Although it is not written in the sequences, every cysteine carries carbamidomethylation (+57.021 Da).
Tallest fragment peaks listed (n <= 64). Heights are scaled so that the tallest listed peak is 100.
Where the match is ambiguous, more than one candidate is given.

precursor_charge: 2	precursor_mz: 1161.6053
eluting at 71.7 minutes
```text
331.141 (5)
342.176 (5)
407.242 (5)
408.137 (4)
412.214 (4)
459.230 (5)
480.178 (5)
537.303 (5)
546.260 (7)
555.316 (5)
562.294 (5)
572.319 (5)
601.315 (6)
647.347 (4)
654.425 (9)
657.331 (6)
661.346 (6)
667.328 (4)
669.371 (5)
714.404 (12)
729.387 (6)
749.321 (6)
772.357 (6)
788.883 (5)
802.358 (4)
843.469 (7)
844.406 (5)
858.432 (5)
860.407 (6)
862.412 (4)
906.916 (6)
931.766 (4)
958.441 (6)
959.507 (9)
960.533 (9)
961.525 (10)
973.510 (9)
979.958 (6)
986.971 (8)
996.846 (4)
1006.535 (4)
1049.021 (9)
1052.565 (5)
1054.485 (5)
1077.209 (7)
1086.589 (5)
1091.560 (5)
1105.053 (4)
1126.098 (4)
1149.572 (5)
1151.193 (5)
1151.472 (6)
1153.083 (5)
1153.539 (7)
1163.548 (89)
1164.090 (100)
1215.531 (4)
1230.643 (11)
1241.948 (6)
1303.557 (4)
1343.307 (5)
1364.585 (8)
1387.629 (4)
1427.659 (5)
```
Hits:
1. LISATDIQYSGSLLNSLNEQR - highly likely
Calculated mass: 2321.1863 Da | Matched intensity: 13% | Bonds covered: 9 of 20 | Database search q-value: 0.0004 | Precursor neutral mass: 2321.196 Da | Stretches of unproven order: I2-D6, Q8-S10, N15-L17, N18-R21
Ions assigned:
```text
331.141 (5) <none>
342.176 (5) <none>
407.242 (5) <none>
408.137 (4) <none>
412.214 (4) <none>
459.230 (5) <none>
480.178 (5) <none>
537.303 (5) <none>
546.260 (7) <y4>
555.316 (5) <none>
562.294 (5) <none>
572.319 (5) <none>
601.315 (6) <b6>
647.347 (4) <none>
654.425 (9) <none>
657.331 (6) <none>
661.346 (6) <none>
667.328 (4) <none>
669.371 (5) <none>
714.404 (12) <b7>
729.387 (6) <none>
749.321 (6) <none>
772.357 (6) <none>
788.883 (5) <none>
802.358 (4) <none>
843.469 (7) <none>
844.406 (5) <none>
858.432 (5) <none>
860.407 (6) <y7>
862.412 (4) <none>
906.916 (6) <none>
931.766 (4) <none>
958.441 (6) <none>
959.507 (9) <none>
960.533 (9) <none>
961.525 (10) <none>
973.510 (9) <y8>
979.958 (6) <none>
986.971 (8) <none>
996.846 (4) <none>
1006.535 (4) <none>
1049.021 (9) <none>
1052.565 (5) <none>
1054.485 (5) <none>
1077.209 (7) <none>
1086.589 (5) <y9>
1091.560 (5) <none>
1105.053 (4) <y20^2>
1126.098 (4) <none>
1149.572 (5) <b11>
1151.193 (5) <none>
1151.472 (6) <none>
1153.083 (5) <prec-NH3^2>
1153.539 (7) <none>
1163.548 (89) <none>
1164.090 (100) <none>
1215.531 (4) <none>
1230.643 (11) <y11>
1241.948 (6) <none>
1303.557 (4) <none>
1343.307 (5) <none>
1364.585 (8) <none>
1387.629 (4) <none>
1427.659 (5) <none>
```

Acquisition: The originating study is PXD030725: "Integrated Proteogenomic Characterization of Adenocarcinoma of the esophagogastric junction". Taxonomy: Homo sapiens. Sample conditions: material: esophagogastric junction tissue. The sample was digested using trypsin. Mass spectrometer: autoflex.